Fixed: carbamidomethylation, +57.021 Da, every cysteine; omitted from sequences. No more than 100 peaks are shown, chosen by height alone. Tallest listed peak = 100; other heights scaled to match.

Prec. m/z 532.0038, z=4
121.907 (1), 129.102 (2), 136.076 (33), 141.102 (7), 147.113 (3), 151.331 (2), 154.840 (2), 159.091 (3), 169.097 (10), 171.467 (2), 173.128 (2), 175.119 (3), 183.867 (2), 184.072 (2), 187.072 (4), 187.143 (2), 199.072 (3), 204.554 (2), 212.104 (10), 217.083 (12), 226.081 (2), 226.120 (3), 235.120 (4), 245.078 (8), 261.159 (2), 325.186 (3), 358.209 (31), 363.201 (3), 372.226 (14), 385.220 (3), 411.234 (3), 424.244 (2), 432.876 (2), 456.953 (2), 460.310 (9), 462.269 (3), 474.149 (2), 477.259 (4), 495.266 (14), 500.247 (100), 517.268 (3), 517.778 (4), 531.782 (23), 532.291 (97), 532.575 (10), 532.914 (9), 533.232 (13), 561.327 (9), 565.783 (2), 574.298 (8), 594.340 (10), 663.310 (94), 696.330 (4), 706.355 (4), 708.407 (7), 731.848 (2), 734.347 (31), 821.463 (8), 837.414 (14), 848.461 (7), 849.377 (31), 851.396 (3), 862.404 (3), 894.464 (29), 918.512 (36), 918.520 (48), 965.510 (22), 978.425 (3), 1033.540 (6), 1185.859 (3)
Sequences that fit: {"RLDDYADENDPNIVHPNK": "confident, 99%"}
Modifications: none; Elemental formula: C90H137N27O33; Share of listed intensity explained: 56%; Backbone bonds with an ion: 14 of 17; Protein: GTP-binding protein 10 homolog (LOC113504435, A0A7E5WQ93); Species: Trichoplusia ni; Neutral mass: 2123.986 Da; Order taken from the database: R1-D3, N12-I13
Interpreted peaks: y1 147.11; y2 261.16; y3 358.21; y4 495.27; y5 594.34; y7 821.46; y7(2+) 411.23; y8 918.51; y9 1033.54; y9(2+) 517.27; y10(2+) 574.30; y12(2+) 696.33; y13(2+) 731.85; b3 385.22; b4 500.25; b5 663.31; b6 734.35; b7 849.38; b8 978.43; y1-H2O 129.10; y4-H2O 477.26; y10-NH3(2+) 565.78; a6 706.36; int(AD) 187.07; int(PN) 212.10; int(DE-CO) 217.08; int(HP) 235.12; int(DE) 245.08; int(PNI) 325.19; int(DEND) 474.15; immonium Y 136.08

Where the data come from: Species in the dataset: Spodoptera frugiperda and Trichoplusia ni. Sample conditions: strain: High Five; material: cells; extract: tryptic peptides, high pH reversed-phase prefractionated; method: MaxQuant Andromeda peak list, HCD FTMS. The digestion used trypsin. Fragment m/z values are singly charged equivalents where a charge could be assigned, and as recorded otherwise.